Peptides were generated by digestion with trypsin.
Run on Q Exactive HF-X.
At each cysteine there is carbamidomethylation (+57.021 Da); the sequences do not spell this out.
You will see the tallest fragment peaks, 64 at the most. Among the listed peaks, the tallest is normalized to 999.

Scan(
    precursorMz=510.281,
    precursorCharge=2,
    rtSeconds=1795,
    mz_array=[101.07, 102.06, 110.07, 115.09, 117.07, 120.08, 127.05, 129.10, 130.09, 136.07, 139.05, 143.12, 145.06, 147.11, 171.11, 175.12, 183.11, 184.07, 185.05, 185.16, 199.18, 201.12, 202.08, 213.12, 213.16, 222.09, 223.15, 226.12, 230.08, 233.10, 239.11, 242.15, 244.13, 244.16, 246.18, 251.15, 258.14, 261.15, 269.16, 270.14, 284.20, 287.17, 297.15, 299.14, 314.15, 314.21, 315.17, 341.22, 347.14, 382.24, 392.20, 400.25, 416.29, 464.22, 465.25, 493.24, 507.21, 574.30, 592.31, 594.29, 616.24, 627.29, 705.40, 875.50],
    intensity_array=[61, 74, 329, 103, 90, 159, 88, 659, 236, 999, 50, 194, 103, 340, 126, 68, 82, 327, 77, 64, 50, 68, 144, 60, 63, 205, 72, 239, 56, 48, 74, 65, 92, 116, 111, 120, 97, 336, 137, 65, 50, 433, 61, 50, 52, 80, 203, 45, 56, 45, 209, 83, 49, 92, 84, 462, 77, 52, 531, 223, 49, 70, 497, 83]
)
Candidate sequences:
1) GSGLIVTMNK: high
Modified residues: none
Theoretical neutral mass: 1018.5481 Da
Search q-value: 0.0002
Order not shown by the fragments: G1-S2
Explained peaks:
y_1-H2O: 129.10
y_5: 592.31
y_6: 705.40
y_4: 493.24
a_4: 287.17
y_1: 147.11
y_2: 261.15
b_3-H2O: 184.07
y_1-NH3: 130.09
y_3: 392.20
b_4: 315.17
b_3: 202.08
b_2: 145.06
SGL internal: 258.14
y_2-NH3: 244.13
a_2: 117.07
b_2-H2O: 127.05
y_8: 875.50
IVT internal: 314.21
b_4-H2O: 297.15
TMN internal: 347.14
y_5-H2O: 574.30
GLI internal: 284.20